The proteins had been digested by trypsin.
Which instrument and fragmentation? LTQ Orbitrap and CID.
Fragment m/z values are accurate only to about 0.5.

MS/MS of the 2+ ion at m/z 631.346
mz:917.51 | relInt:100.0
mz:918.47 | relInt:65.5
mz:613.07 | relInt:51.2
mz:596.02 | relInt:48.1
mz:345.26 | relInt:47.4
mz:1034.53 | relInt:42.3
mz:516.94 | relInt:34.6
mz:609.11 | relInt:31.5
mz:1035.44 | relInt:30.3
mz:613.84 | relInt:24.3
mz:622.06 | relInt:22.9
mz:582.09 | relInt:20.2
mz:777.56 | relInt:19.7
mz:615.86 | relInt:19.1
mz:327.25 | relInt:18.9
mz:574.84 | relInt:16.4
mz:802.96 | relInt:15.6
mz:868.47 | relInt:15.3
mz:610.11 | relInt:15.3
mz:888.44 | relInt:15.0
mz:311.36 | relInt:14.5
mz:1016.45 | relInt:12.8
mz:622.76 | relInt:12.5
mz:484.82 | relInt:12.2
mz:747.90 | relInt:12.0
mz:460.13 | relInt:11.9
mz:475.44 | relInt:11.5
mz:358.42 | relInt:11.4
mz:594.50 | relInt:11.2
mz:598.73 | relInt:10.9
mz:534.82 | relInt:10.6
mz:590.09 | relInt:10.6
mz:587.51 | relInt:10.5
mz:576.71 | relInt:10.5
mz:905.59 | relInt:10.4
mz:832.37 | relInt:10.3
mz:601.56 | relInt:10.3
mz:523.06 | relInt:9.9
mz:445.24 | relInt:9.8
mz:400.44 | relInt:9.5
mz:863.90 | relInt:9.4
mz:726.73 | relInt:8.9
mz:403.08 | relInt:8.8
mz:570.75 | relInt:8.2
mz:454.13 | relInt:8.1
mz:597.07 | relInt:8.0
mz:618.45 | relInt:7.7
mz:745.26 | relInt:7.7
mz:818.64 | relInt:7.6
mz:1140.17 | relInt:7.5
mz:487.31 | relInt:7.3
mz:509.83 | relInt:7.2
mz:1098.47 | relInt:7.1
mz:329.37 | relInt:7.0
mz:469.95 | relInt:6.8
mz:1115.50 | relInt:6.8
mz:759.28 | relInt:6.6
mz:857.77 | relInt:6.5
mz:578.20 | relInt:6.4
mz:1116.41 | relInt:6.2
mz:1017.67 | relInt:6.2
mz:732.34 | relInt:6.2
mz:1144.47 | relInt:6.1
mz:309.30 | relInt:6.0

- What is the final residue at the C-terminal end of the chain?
  Lysine (K)

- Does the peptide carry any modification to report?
  No, none.

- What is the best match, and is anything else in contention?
  VKEQFGLDPTK, probability 99%

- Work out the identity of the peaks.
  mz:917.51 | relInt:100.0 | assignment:b8
mz:918.47 | relInt:65.5 | assignment:b8+i
mz:613.07 | relInt:51.2 | assignment:?
mz:596.02 | relInt:48.1 | assignment:?
mz:345.26 | relInt:47.4 | assignment:y3
mz:1034.53 | relInt:42.3 | assignment:y9
mz:516.94 | relInt:34.6 | assignment:?
mz:609.11 | relInt:31.5 | assignment:?
mz:1035.44 | relInt:30.3 | assignment:y9+i
mz:613.84 | relInt:24.3 | assignment:?
mz:622.06 | relInt:22.9 | assignment:?
mz:582.09 | relInt:20.2 | assignment:y10²⁺
mz:777.56 | relInt:19.7 | assignment:y7
mz:615.86 | relInt:19.1 | assignment:?
mz:327.25 | relInt:18.9 | assignment:y3-H2O
mz:574.84 | relInt:16.4 | assignment:?
mz:802.96 | relInt:15.6 | assignment:?
mz:868.47 | relInt:15.3 | assignment:?
mz:610.11 | relInt:15.3 | assignment:?
mz:888.44 | relInt:15.0 | assignment:y8-NH3
mz:311.36 | relInt:14.5 | assignment:?
mz:1016.45 | relInt:12.8 | assignment:?
mz:622.76 | relInt:12.5 | assignment:?
mz:484.82 | relInt:12.2 | assignment:?
mz:747.90 | relInt:12.0 | assignment:?
mz:460.13 | relInt:11.9 | assignment:y4
mz:475.44 | relInt:11.5 | assignment:?
mz:358.42 | relInt:11.4 | assignment:?
mz:594.50 | relInt:11.2 | assignment:?
mz:598.73 | relInt:10.9 | assignment:?
mz:534.82 | relInt:10.6 | assignment:?
mz:590.09 | relInt:10.6 | assignment:?
mz:587.51 | relInt:10.5 | assignment:?
mz:576.71 | relInt:10.5 | assignment:?
mz:905.59 | relInt:10.4 | assignment:y8
mz:832.37 | relInt:10.3 | assignment:?
mz:601.56 | relInt:10.3 | assignment:?
mz:523.06 | relInt:9.9 | assignment:?
mz:445.24 | relInt:9.8 | assignment:?
mz:400.44 | relInt:9.5 | assignment:?
mz:863.90 | relInt:9.4 | assignment:?
mz:726.73 | relInt:8.9 | assignment:?
mz:403.08 | relInt:8.8 | assignment:?
mz:570.75 | relInt:8.2 | assignment:?
mz:454.13 | relInt:8.1 | assignment:?
mz:597.07 | relInt:8.0 | assignment:?
mz:618.45 | relInt:7.7 | assignment:?
mz:745.26 | relInt:7.7 | assignment:?
mz:818.64 | relInt:7.6 | assignment:?
mz:1140.17 | relInt:7.5 | assignment:?
mz:487.31 | relInt:7.3 | assignment:?
mz:509.83 | relInt:7.2 | assignment:?
mz:1098.47 | relInt:7.1 | assignment:b10-NH3
mz:329.37 | relInt:7.0 | assignment:a3
mz:469.95 | relInt:6.8 | assignment:?
mz:1115.50 | relInt:6.8 | assignment:b10
mz:759.28 | relInt:6.6 | assignment:?
mz:857.77 | relInt:6.5 | assignment:?
mz:578.20 | relInt:6.4 | assignment:?
mz:1116.41 | relInt:6.2 | assignment:?
mz:1017.67 | relInt:6.2 | assignment:?
mz:732.34 | relInt:6.2 | assignment:?
mz:1144.47 | relInt:6.1 | assignment:?
mz:309.30 | relInt:6.0 | assignment:?

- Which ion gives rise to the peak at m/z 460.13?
  It is y4 at m/z 460.13: the last 4 residues (DPTK), charge 1+.

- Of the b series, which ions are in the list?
  b8 and b10.

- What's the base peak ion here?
  mz=917.51; ion=b8; description=the first 8 residues (VKEQFGLD), charge 1+